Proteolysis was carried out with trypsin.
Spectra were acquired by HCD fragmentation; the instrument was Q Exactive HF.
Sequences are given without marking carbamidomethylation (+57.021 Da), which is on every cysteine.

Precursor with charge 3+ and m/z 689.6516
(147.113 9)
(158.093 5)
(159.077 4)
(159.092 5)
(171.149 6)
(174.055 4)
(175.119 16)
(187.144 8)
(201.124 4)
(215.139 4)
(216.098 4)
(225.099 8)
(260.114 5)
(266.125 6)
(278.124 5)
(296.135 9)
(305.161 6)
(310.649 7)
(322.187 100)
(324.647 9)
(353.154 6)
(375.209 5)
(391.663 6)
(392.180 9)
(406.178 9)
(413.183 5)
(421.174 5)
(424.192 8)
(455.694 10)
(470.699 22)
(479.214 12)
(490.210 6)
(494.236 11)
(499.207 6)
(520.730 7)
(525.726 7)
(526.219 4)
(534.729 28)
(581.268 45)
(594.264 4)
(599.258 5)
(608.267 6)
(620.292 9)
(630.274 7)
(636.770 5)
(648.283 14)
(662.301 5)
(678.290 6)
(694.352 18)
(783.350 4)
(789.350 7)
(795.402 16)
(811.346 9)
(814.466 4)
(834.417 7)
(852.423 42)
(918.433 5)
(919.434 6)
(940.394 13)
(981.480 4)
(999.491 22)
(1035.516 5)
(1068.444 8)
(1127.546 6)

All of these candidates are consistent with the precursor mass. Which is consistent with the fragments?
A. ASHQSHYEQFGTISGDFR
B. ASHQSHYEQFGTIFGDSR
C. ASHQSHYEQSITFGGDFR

Result: A, ASHQSHYEQFGTISGDFR. Matched b and y ions: 22 for A, 20 for B and 16 for C.

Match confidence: 0.99
Fragment annotation: y1 at 175.12, y2 at 322.19, y4 at 494.24, y5 at 581.27, y6 at 694.35, y7 at 795.40, y8 at 852.42, y9 at 999.49, y10 at 1127.55, b2 at 159.08, b3 at 296.14, b4 at 424.19, b6 at 648.28, b6++ at 324.65, b7 at 811.35, b7++ at 406.18, b8 at 940.39, b8++ at 470.70, b9 at 1068.44, b9++ at 534.73, b10++ at 608.27, b11++ at 636.77, y1-NH3 at 158.09, y2-NH3 at 305.16, y8-H2O at 834.42, y9-H2O at 981.48, y11-NH3++ at 620.29, b3-H2O at 278.12, b6-H2O at 630.27, b9-H2O++ at 525.73, b9-NH3++ at 526.22, b10-H2O++ at 599.26, b12-H2O++ at 678.29, a7 at 783.35, internal-TI-CO at 187.14, internal-IS at 201.12, internal-TI at 215.14, internal-QS at 216.10, internal-SH at 225.10, internal-HQ at 266.13, internal-SHQ at 353.15, internal-YEQ at 421.17